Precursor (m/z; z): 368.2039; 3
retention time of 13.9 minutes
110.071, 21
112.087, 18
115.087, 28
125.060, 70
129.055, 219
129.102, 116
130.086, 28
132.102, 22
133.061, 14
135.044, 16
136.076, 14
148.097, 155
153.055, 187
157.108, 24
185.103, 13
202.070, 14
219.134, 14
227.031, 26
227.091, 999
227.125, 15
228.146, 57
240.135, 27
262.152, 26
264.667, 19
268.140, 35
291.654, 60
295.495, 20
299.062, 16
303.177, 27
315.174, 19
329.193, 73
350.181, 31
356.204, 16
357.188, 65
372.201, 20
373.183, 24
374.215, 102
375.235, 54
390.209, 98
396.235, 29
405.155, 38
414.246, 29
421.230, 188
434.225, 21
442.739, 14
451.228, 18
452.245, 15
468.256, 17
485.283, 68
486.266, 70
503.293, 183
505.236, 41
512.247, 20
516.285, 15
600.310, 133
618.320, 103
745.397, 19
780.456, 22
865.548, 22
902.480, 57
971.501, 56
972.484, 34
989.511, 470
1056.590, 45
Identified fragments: y(4) at 503.293; b(5) at 600.310; y(5) at 618.320; a(3) at 329.193; y(4)-NH3 at 486.266; b(4) at 485.283; b(3) at 357.188; b(5)-H2O^2+ at 291.654; b(2) at 228.146; b(8) at 971.501; y(3) at 375.235; internal-REK-H2O at 396.235; internal-REK at 414.246; y(1) at 132.102; b(7)-NH3^2+ at 434.225; internal-QRS at 372.201; imm R-NH3 at 112.087; b(4)-NH3 at 468.256; y(8)^2+ at 516.285; y(2) at 219.134; b(7)^2+ at 442.739
Sequence: AREKDQRSL [0.99]
Formula: C44H79N17O16
Calculated monoisotopic mass: 1101.5891 Da
Intensity explained: 25%
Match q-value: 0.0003
Measured neutral mass: 1101.590 Da
Order not shown by the fragments: none

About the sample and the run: The sample originates from Homo sapiens. Conditions of this sample: material: lung tumor tissue; clinical group: non-small cell lung carcinoma; extract: MHC class I immunoprecipitation (W6/32), eluted peptides. The samples were not digested with a protease. MS used: orbitrap.